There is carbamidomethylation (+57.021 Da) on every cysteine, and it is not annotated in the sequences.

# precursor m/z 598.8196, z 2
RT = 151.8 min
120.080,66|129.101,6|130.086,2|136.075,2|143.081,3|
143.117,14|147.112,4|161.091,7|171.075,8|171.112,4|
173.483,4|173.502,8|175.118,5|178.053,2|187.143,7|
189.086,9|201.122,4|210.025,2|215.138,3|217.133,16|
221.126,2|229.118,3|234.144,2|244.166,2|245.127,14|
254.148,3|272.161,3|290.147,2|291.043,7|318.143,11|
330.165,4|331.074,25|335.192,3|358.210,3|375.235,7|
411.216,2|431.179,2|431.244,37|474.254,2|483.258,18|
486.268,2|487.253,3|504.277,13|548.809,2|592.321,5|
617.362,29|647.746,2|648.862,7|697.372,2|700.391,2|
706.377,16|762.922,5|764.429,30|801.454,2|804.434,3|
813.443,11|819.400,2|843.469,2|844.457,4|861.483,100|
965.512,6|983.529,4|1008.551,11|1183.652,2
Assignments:
175.12	y1 +R
375.24	y3 +SL
504.28	y4 +E
617.36	y5 +L
764.43	y6 +F
861.48	y7 +P
431.24	y7(2+)
1008.55	y8 +F
189.09	b2 +ST
358.21	y3-NH3
486.27	y4-H2O
487.25	y4-NH3
843.47	y7-H2O
844.46	y7-NH3
171.08	b2-H2O
318.14	b3-H2O
161.09	a2
201.12	internal-SL
217.13	internal-FP-CO
245.13	internal-FP
330.17	internal-LES
120.08	F immonium
Peptide matches:
  STFPFLESLR | firm
PTMs: none; Calculated monoisotopic mass: 1195.6237 Da; Mass error: +0.8 ppm

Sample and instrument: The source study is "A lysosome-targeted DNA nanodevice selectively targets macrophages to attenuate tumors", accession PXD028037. Source organism: Mus musculus. Protein digestion was performed with trypsin. Spectra were acquired by HCD fragmentation; the instrument was Orbitrap Fusion Lumos.